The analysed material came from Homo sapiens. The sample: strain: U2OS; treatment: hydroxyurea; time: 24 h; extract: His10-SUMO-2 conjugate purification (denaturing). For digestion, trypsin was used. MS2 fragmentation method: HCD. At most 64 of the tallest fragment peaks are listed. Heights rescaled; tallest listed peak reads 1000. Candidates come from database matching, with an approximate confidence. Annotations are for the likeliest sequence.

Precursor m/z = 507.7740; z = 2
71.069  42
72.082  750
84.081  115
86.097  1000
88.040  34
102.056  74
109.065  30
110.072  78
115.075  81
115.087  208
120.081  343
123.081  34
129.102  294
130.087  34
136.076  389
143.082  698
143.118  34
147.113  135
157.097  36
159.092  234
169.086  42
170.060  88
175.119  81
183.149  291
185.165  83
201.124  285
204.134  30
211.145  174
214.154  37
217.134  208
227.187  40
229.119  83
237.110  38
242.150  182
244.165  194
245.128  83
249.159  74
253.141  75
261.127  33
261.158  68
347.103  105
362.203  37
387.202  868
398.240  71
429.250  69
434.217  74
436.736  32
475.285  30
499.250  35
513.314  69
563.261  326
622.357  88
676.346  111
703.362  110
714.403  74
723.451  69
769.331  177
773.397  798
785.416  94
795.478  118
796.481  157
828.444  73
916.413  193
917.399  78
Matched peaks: imm. V 72.082, imm. L/I 86.097, imm. E 102.056, a1 115.087, b1 143.082, y1 175.119, int PI-CO 183.149, int EV-CO 201.124, int PI 211.145, a2 214.154, int EV 229.119, b2 242.150, y6 2+ 387.202, y3 434.217, y7 2+ 436.736, y4 563.261, y5 676.346, y6 773.397
Sequence: [+43.0058]-VVPIEVC[+57.0215]R
Probability: 99%
Molecular formula: C43H75N13O13S | Calculated mass: 1013.5328 Da | Mass error: +0.6 ppm | Bonds covered: 6 of 7 | Residues the ladder does not order: V6-C7